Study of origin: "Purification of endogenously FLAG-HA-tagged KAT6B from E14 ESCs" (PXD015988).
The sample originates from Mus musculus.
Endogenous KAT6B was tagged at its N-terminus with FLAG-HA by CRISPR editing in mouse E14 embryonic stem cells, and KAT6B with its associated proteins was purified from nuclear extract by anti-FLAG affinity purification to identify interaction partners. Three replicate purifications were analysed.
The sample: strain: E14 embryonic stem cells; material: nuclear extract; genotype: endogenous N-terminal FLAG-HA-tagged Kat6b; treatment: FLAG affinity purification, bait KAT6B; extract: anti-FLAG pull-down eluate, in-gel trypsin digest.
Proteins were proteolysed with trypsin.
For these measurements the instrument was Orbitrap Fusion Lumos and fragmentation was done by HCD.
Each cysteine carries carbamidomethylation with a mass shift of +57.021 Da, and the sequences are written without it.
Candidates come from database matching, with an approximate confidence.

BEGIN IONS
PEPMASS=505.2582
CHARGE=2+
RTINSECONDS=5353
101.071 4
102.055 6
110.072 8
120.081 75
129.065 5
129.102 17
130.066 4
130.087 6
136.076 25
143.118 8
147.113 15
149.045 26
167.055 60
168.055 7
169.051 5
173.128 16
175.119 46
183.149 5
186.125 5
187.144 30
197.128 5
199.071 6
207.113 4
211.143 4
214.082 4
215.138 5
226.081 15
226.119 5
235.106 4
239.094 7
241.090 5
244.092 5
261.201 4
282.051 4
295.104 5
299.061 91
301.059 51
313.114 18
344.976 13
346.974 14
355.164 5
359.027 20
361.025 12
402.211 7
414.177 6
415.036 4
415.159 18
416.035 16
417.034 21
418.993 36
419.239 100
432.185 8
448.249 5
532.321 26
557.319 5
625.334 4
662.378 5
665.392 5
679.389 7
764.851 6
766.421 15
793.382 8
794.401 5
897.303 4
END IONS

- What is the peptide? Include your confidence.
  ENSFLPFR (very strong, 99%)

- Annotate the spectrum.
  a1 = 102.055, F immonium = 120.081, y1 = 175.119, b2-18 = 226.081, b2 = 244.092, b3-18 = 313.114, y3-17 = 402.211, y3 = 419.239, y4 = 532.321, y5 = 679.389, y6 = 766.421

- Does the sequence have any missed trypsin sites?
  No missed cleavages.

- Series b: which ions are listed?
  b2.

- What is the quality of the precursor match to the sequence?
  The calculated value is m/z 505.2587, and the resulting error is -1.0 ppm.